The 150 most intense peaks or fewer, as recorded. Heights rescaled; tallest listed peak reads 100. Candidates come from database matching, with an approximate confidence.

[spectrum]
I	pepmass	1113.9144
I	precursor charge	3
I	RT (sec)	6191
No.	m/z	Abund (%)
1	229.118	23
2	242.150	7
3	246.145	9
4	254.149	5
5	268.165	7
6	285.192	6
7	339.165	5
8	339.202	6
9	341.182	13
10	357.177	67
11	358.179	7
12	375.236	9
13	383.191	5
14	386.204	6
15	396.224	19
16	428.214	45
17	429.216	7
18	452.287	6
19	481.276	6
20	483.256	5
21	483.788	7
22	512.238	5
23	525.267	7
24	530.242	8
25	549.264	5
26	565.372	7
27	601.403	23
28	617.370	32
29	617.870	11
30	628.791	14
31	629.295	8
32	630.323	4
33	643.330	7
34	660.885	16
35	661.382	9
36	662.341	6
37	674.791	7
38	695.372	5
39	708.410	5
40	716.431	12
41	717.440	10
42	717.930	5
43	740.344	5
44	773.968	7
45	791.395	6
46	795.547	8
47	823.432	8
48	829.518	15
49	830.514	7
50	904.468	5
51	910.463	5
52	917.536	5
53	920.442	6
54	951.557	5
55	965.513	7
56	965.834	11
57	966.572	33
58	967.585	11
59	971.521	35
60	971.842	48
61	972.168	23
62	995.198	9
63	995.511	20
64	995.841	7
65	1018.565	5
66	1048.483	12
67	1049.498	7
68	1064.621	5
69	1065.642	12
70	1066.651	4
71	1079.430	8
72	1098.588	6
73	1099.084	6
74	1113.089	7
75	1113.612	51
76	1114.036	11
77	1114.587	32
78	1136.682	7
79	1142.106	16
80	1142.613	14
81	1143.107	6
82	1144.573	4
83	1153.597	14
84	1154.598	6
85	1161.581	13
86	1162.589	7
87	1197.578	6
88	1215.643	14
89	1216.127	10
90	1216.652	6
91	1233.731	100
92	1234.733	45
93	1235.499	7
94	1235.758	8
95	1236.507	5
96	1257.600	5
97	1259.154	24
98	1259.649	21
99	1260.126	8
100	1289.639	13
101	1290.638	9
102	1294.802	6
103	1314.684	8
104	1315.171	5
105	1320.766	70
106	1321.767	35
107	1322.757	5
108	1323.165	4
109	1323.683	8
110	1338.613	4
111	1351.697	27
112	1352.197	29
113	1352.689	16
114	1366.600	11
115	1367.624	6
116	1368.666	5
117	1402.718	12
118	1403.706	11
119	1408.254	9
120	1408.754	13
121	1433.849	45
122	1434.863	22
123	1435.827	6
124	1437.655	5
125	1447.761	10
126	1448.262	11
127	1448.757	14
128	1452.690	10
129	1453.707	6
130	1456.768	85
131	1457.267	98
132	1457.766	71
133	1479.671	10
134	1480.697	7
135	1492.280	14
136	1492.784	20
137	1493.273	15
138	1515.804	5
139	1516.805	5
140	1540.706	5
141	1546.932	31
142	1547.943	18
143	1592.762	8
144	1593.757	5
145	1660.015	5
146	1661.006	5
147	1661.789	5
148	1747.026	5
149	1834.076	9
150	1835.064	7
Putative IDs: {"DLQAPLGQSFSC(cam)SN(deam)SSIILSPAVHLDLLSLR": 0.99}
Modifications: carbamidomethylation on C12 and deamidation on N14 | Molecular formula: C146H239N39O48S | Calculated mass: 3338.7180 Da | Mass error: +1.0 ppm | Share of listed intensity explained: 64% | Source protein: Macrosialin (CD68, P34810) | Residues: 266-296 | Taxon: Homo sapiens | Neutral mass: 3338.721 Da | Residues the ladder does not order: D1-L2, S13-N14, S29-R31
Ions assigned:
229.118: b2
242.150: int(LQ)
268.165: int(PLG)
339.165: b3-H2O
339.202: int(APLG)
357.177: b3
358.179: b3 13C
375.236: y3
386.204: int(LGQS)
396.224: int(PLGQ)
428.214: b4
429.216: b4 13C
483.256: int(PLGQS)
483.788: y8^2
525.267: b5
601.403: y5
617.370: y11^2
617.870: y11^2 13C
630.323: int(PLGQSF)
660.885: y12^2
661.382: y12^2 13C
695.372: b7
716.431: y6
717.440: y6 13C
773.968: y14^2
823.432: b8
829.518: y7
830.514: y7 13C
910.463: b9
917.536: y17^2
966.572: y8
1018.565: y19^2
1065.642: y9
1066.651: y9 13C
1098.588: y20^2
1099.084: y20^2 13C
1136.682: y10
1142.106: y21^2
1142.613: y21^2 13C
1143.107: y21^2 13C2
1144.573: b11
1215.643: y22^2
1233.731: y11
1234.733: y11 13C
1259.154: y23^2
1259.649: y23^2 13C
1320.766: y12
1321.767: y12 13C
1351.697: y25^2
1352.197: y25^2 13C
1352.689: y25^2 13C2
1433.849: y13
1434.863: y13 13C
1447.761: y27-H2O^2
1448.262: y27-H2O^2 13C
1448.757: y27-H2O^2 13C2
1456.768: y27^2
1457.267: y27^2 13C
1457.766: y27^2 13C2
1492.280: y28^2
1492.784: y28^2 13C
1493.273: y28^2 13C2
1546.932: y14
1547.943: y14 13C
1660.015: y15
1661.006: y15 13C
1834.076: y17

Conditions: Organism(s): Homo sapiens. Experimental condition: material: lung tissue; clinical group: lung adenocarcinoma tumor; method: nanoLC-MS/MS, Q Exactive Plus, data-dependent, label-free. The proteins had been digested by trypsin. Fragment ions were generated by HCD.